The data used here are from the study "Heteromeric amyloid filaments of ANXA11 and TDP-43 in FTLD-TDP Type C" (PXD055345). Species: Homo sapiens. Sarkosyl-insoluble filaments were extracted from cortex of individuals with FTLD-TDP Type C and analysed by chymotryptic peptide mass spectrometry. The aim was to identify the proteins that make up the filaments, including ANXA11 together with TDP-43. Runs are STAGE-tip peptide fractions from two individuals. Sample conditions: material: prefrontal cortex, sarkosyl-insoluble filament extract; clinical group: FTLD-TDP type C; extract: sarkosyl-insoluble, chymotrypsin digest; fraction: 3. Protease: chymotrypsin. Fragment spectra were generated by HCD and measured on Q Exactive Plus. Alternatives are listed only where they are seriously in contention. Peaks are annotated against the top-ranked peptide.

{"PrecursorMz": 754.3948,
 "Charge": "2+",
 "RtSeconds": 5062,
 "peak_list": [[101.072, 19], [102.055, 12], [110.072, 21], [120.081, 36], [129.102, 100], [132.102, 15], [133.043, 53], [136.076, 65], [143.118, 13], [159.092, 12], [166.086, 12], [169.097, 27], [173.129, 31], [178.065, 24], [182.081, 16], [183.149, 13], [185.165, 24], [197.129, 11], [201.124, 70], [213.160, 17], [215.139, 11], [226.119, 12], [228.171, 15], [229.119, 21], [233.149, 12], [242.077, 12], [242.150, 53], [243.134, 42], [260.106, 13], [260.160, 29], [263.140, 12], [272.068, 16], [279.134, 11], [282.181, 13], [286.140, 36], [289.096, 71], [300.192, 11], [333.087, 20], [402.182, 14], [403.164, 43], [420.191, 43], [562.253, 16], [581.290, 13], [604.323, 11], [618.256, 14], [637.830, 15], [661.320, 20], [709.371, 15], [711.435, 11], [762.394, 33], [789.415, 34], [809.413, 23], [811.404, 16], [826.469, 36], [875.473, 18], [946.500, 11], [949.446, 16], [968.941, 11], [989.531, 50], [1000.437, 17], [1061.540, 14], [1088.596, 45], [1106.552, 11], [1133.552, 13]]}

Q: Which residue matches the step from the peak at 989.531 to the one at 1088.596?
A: The separation is 99.065, consistent with valine (V) at residue mass 99.068.

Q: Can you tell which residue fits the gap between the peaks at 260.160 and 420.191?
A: The peaks are 160.031 apart, matching cysteine (C) with carbamidomethylation with residue mass 160.031.

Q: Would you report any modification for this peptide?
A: Yes. To be listed: carbamidomethylation on C11.

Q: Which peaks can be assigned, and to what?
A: 101.072 -> immonium Q, 132.102 -> y1, 133.043 -> immonium C(cam), 136.076 -> immonium Y, 173.129 -> a2, 201.124 -> b2, 242.150 -> y2-H2O, 243.134 -> y2-NH3, 260.160 -> y2, 282.181 -> b3-H2O, 300.192 -> b3, 402.182 -> y3-H2O, 403.164 -> y3-NH3, 420.191 -> y3, 562.253 -> internal-PSVDY, 661.320 -> internal-PSVDYV, 711.435 -> b7, 826.469 -> b8, 989.531 -> b9, 1088.596 -> b10

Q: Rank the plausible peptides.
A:
  SLVKPSVDYVC(cam)QL (99%)